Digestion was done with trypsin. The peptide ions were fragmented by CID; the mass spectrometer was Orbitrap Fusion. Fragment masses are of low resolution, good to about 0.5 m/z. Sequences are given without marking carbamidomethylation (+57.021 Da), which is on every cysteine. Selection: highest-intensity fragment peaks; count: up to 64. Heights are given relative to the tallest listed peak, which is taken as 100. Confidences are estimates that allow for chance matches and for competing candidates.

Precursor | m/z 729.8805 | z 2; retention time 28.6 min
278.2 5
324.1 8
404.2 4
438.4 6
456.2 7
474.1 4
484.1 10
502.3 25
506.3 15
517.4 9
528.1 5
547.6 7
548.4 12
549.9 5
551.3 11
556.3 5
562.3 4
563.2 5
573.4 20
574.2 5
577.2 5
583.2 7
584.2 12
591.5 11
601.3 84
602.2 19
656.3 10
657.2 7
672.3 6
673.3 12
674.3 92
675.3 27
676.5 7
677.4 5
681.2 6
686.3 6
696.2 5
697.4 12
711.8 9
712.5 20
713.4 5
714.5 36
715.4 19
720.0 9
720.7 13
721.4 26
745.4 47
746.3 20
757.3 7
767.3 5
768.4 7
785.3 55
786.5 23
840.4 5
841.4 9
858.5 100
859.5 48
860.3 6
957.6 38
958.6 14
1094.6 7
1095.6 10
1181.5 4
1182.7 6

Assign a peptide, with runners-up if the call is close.
#1 NYSHVLAPASTNGK	very high, 99%

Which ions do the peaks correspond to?
278.2 -> b2, 484.1 -> b4-H2O, 502.3 -> b4, 506.3 -> y5, 573.4 -> a5, 577.2 -> y6, 583.2 -> b5-H2O, 584.2 -> b5-NH3, 591.5 -> y12²⁺, 601.3 -> b5, 602.2 -> b5 iso1, 656.3 -> y7-H2O, 674.3 -> y7, 675.3 -> y7 iso1, 697.4 -> b6-NH3, 714.5 -> b6, 715.4 -> b6 iso1, 720.7 -> parent-H2O²⁺, 745.4 -> y8, 746.3 -> y8 iso1, 768.4 -> b7-NH3, 785.3 -> b7, 786.5 -> b7 iso1, 840.4 -> y9-H2O, 841.4 -> y9-NH3, 858.5 -> y9, 859.5 -> y9 iso1, 957.6 -> y10, 958.6 -> y10 iso1, 1094.6 -> y11

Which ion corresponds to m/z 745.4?
The annotation at m/z 745.4 is y8, which stands for the last 8 residues (APASTNGK), charge 1+.